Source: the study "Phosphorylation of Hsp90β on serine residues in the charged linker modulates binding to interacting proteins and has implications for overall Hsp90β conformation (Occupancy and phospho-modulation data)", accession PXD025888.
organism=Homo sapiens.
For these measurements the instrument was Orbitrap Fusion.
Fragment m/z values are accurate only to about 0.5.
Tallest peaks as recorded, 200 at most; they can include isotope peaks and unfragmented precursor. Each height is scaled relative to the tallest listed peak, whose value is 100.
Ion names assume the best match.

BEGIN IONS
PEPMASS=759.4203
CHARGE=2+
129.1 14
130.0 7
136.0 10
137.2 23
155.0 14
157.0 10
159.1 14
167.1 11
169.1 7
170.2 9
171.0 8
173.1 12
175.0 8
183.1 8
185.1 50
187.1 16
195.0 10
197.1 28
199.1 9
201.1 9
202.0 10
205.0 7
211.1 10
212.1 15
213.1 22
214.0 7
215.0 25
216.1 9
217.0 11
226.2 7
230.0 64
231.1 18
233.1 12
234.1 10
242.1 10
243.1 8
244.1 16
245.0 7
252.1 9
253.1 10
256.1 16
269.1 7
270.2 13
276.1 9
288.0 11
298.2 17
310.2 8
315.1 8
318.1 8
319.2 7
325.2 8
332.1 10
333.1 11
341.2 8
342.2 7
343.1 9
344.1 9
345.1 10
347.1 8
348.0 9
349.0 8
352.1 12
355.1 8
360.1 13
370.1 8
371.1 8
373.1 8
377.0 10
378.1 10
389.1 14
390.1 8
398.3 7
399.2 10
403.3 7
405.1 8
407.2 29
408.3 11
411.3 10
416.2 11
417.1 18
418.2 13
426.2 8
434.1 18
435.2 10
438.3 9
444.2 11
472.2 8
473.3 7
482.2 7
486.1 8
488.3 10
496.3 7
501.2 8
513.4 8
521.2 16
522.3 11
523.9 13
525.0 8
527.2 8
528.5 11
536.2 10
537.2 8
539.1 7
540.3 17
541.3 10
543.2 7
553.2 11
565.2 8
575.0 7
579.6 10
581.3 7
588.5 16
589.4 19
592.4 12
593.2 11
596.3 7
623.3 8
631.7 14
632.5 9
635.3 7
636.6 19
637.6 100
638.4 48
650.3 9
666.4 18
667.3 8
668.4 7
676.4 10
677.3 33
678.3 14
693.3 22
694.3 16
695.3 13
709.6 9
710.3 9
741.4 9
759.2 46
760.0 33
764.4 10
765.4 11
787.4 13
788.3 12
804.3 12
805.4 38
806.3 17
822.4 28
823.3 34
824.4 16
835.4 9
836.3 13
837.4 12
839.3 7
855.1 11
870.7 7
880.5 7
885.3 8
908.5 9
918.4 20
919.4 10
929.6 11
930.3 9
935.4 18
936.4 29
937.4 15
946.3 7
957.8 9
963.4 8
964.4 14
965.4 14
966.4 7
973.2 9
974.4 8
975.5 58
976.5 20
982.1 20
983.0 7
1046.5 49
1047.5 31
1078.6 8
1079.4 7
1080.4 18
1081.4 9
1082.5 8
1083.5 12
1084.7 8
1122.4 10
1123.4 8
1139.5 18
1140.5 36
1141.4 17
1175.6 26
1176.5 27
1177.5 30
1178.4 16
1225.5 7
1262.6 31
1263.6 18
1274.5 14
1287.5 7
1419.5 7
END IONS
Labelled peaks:
y1 +R[+10.0083]	185.1
y2 +L	298.2
y3 +I	411.3
y4 +E	540.3
y5 +H	677.3
y6 +Q	805.4
y7 +L	918.4
y8 +G	975.5
y9 +A	1046.5
y9^2	523.9
y10 +E	1175.6
y10^2	588.5
y11 +S	1262.6
b2 +VG	157.0
b3 +V	256.1
b4 +S	343.1
b5 +E	472.2
b6 +A	543.2
y1-H2O	167.1
y6-H2O	787.4
b4-H2O	325.2
b9-H2O	823.3
a2	129.1
a4	315.1
a5	444.2
y5 13C	678.3
y6 13C	806.3
y7 13C	919.4
y8 13C	976.5
y9 13C	1047.5
y11 13C	1263.6
Potential peptides:
  VGVSEAGLQHEILR[+10.0083] | 99%
Calculated monoisotopic mass: 1516.8237 Da
Precursor mass error: +1.5 ppm
Backbone bonds with an ion: 12 of 13
Source protein: E3 ubiquitin-protein ligase LRSAM1 (LRSAM1, Q6UWE0)
Protein positions: 611-624
Precursor neutral mass: 1516.826 Da
Order taken from the database: V1-G2